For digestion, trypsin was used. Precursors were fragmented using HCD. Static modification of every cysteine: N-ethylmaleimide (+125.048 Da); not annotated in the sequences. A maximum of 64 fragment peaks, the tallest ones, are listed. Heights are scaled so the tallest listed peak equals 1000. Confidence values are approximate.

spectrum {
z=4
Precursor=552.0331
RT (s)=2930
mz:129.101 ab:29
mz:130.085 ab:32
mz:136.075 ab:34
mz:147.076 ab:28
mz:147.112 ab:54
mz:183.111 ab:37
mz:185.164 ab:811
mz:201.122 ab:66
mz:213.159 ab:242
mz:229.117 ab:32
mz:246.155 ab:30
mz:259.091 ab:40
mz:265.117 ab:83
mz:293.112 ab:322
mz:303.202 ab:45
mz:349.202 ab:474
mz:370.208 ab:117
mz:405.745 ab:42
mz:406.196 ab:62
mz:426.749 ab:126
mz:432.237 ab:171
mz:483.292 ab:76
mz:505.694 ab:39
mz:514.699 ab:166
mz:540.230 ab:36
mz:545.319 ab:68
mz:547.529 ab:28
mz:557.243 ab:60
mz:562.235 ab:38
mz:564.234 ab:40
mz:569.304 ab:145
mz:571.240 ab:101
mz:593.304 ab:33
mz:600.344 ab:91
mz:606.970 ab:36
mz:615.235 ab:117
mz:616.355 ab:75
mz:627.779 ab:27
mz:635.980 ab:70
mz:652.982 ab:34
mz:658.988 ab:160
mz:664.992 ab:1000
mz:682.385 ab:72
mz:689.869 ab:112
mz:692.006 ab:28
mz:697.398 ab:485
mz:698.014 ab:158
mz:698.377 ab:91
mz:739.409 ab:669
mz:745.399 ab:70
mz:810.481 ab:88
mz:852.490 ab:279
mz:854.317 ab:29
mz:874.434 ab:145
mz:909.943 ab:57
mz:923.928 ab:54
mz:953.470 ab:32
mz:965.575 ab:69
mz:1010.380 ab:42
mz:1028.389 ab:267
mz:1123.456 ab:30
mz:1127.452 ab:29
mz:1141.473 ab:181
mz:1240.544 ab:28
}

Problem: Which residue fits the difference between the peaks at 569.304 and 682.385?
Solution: A gap of 113.081 fits leucine or isoleucine (L/I), residue mass 113.084.

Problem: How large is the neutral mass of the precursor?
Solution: The value is 2204.103 Da, the product of (m/z − 1.00728) and 4.

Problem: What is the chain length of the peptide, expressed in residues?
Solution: Peptide length = 21 residues.

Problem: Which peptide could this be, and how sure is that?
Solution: {"LVSSSDHTPNSDLLGLHEGVK": 0.99}

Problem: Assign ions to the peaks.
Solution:
mz,ion
129.101,y1-H2O
130.085,y1-NH3
147.112,y1
185.164,a2
201.122,internal-DL-CO
213.159,b2
229.117,internal-DL
303.202,y3
370.208,y7^2+
426.749,y8^2+
483.292,y9^2+
547.529,parent-H2O^4+
569.304,y5
606.970,y17^3+
635.980,y18^3+
664.992,y19^3+
682.385,y6
689.869,y13^2+
698.014,y20^3+
739.409,y7
852.490,y8
909.943,y17^2+
953.470,y18^2+
965.575,y9
1240.544,b12